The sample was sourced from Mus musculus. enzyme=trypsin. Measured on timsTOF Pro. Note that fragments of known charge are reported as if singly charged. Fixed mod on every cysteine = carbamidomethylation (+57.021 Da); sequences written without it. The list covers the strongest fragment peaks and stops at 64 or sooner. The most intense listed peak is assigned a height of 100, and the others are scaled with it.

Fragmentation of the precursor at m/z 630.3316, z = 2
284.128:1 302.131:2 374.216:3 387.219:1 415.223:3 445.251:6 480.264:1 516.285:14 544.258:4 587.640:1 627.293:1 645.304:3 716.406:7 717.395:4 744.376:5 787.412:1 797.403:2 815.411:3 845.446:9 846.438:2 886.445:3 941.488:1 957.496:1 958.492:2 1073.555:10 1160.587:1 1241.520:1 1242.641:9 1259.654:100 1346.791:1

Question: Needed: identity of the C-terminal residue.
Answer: Arginine [R].

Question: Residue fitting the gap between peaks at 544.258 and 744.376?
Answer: The match is lysine (K) with lactylation: gap 200.118, residue mass 200.116.

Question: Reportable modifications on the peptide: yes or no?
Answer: Yes, list lactylation on K6.

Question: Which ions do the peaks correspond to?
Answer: y3 (374.22) | y4 (445.25) | y5 (516.29) | y6 (716.41) | y7 (845.45) | y9 (1073.56) | y10 (1160.59) | b3 (302.13) | b4 (415.22) | b5 (544.26) | b6 (744.38) | b7 (815.41) | b8 (886.45) | b9 (957.50) | y8-NH3 (941.49) | b3-H2O (284.13) | b7-H2O (797.40) | p (1259.65)

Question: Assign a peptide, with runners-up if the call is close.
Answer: VSDLEK[Lactyl]AAAQR
Posterior probability: 90%